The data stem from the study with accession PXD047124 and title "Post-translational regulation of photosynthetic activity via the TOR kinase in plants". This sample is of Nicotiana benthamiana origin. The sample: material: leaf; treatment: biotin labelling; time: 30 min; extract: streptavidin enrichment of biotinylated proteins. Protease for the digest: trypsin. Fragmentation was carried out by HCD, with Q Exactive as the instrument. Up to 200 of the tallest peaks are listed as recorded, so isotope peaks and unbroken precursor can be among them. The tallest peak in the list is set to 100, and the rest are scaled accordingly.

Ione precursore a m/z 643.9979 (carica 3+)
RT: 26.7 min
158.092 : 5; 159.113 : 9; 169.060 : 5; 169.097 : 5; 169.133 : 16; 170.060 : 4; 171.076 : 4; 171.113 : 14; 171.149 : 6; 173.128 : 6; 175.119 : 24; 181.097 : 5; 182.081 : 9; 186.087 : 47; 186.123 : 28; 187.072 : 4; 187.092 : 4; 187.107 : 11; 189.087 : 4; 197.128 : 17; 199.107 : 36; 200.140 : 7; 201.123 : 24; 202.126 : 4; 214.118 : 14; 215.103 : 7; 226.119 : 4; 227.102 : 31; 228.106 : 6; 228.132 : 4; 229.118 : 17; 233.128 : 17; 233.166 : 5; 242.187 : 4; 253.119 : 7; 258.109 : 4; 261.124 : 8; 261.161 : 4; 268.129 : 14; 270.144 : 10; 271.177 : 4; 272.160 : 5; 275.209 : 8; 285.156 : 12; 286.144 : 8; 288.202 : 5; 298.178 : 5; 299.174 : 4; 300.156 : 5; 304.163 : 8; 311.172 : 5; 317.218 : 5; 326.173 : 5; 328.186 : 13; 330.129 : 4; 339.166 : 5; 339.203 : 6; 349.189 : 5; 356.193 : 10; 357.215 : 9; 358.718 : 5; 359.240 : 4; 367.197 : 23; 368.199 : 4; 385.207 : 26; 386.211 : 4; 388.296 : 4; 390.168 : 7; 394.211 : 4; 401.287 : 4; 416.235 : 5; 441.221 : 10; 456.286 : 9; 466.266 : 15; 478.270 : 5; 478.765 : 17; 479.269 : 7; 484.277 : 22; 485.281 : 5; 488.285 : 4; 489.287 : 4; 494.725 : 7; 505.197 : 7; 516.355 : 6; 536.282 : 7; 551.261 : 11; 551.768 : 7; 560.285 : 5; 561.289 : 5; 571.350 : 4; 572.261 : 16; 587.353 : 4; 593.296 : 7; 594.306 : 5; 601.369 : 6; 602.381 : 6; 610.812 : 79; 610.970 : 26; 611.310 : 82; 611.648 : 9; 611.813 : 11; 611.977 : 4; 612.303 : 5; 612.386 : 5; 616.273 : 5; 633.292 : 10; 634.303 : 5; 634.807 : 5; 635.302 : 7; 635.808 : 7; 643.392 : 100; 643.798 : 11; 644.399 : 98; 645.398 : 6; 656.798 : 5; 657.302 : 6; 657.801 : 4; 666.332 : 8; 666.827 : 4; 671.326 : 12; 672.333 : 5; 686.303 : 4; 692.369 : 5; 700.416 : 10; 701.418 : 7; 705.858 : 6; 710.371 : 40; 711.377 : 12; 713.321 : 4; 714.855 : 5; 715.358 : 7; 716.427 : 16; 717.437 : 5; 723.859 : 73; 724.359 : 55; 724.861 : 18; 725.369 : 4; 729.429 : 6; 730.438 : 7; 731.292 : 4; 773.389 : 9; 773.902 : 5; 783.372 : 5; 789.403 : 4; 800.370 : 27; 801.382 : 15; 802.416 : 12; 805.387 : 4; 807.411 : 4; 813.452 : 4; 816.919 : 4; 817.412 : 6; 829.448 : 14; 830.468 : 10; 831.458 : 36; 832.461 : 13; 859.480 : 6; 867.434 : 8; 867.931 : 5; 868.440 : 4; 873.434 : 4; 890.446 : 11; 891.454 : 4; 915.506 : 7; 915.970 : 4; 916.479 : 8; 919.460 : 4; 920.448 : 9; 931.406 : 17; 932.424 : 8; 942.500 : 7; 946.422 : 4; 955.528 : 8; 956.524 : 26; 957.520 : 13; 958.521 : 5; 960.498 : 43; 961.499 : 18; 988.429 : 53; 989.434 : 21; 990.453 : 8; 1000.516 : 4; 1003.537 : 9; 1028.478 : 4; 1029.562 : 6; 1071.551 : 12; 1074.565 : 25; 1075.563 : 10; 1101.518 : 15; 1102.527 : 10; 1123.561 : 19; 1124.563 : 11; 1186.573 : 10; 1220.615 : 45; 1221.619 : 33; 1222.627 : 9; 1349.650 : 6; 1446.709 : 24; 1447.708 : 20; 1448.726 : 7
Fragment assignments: {"275.209": "y2 +KK", "388.296": "y3 +L", "516.355": "y4 +Q", "716.427": "y6 +AE", "358.718": "y6++", "831.458": "y7 +D", "416.235": "y7++", "960.498": "y8 +E", "1123.561": "y9 +Y", "1220.615": "y10 +P", "610.812": "y10++", "1349.650": "y11 +E", "1446.709": "y12 +P", "723.859": "y12++", "773.389": "y13++ +V", "867.434": "y15++ +TS", "197.128": "b2 +VP", "298.178": "b3 +T", "385.207": "b4 +S", "484.277": "b5 +V", "710.371": "b7 +PE", "813.452": "y7-H2O", "666.332": "y11-H2O++", "714.855": "y12-H2O++", "367.197": "b4-H2O", "466.266": "b5-H2O", "169.133": "a2", "357.215": "a4", "326.173": "internal VPE", "390.168": "internal EPY", "731.292": "internal PEPYED", "368.199": "b4-H2O 13C", "386.211": "b4 13C", "485.281": "b5 13C", "611.310": "y10++ 13C", "611.813": "y10++ 13C2", "711.377": "b7 13C", "715.358": "y12-H2O++ 13C", "717.437": "y6 13C", "724.359": "y12++ 13C", "724.861": "y12++ 13C2", "725.369": "y12++ 13C3", "832.461": "y7 13C", "867.931": "y15++ 13C", "868.440": "y15++ 13C2", "961.499": "y8 13C", "1124.563": "y9 13C", "1221.619": "y10 13C", "1222.627": "y10 13C2", "1447.708": "y12 13C"}
Leading candidate: VPTSVPEPYEDAEQLKK, confident
Molecular formula: C86H136N20O30
Theoretical neutral mass: 1928.9731 Da
Bond coverage: 13 of 16
Measured neutral mass: 1928.972 Da
Order not fixed by the main ion series: V1-P2, A12-E13